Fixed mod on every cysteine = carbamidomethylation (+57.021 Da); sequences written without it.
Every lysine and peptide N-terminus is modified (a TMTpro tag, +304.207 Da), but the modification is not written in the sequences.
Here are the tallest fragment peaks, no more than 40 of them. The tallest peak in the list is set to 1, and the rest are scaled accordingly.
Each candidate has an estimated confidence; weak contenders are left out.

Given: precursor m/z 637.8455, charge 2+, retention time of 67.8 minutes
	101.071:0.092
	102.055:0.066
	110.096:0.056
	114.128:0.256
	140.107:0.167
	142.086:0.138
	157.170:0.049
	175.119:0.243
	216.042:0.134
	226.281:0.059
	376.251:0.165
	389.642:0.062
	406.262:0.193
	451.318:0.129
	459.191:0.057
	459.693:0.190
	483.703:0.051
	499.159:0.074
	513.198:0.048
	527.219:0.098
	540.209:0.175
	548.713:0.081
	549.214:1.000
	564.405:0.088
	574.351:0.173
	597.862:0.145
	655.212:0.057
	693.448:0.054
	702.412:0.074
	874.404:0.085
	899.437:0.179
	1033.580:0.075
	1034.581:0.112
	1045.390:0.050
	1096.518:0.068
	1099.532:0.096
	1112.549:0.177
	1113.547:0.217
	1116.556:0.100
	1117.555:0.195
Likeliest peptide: APTGY[Phospho]IIR
Estimated confidence: 0.99
Lower-ranked matches: none
Calculated monoisotopic mass: 1273.6756 Da; Matched intensity: 18%; Bonds covered: 4 of 7; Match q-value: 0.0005; Protein: Zinc finger protein 185 (ZNF185, O15231); Residues the ladder does not order: P2-T3, G4-Y5
Ions assigned: 175.119 y(1) | 899.437 y(7) | 574.351 b(3) | 376.251 b(1) | 216.042 Y(ph) immonium | 874.404 b(5)

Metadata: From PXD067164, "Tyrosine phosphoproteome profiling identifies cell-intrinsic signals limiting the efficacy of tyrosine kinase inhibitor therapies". In terms of species, the sample is from Homo sapiens. Recorded for this sample: material: cultured cancer cells; medium: RPMI-1640 with 10% FBS; extract: phosphotyrosine peptide immunoprecipitation then Fe-NTA enrichment. The proteins had been digested by trypsin. Instrument used: Orbitrap Exploris 480. Fragmentation used: HCD.